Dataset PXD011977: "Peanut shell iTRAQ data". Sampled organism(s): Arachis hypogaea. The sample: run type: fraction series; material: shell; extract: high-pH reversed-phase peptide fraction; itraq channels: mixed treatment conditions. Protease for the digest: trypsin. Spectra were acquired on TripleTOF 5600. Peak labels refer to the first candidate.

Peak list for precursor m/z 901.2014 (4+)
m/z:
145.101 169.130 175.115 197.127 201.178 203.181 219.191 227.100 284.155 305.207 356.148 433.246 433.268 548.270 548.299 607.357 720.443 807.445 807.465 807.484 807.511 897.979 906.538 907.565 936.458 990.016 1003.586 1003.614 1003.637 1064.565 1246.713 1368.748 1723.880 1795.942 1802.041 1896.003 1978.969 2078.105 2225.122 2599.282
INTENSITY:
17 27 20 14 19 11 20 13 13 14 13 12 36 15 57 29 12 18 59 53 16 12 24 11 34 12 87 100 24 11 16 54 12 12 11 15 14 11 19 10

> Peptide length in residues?
The peptide has 27 residues.

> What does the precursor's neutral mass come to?
3600.776 Da, calculated as (m/z − 1.00728) × 4.

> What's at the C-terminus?
R (arginine).

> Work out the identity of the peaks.
197.13 = int. PV | 433.25 = int. LTFA | 433.27 = b1 | 548.30 = b2 | 607.36 = y5 | 720.44 = y6 | 807.47 = y7 | 897.98 = b11++ | 906.54 = y8 | 936.46 = b6 | 990.02 = b13-H2O++ | 1003.59 = y9 | 1368.75 = b7 | 1723.88 = b10 | 1896.00 = b12 | 2078.11 = b14-H2O | 2225.12 = b15 | 2599.28 = b18

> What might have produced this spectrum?
1) [+304.2054]-QN[+0.9840]SSVDK[+304.2054]PEEATTVEMNEPVSLTFALR [0.98]

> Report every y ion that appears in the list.
y5, y6, y7, y8 and y9.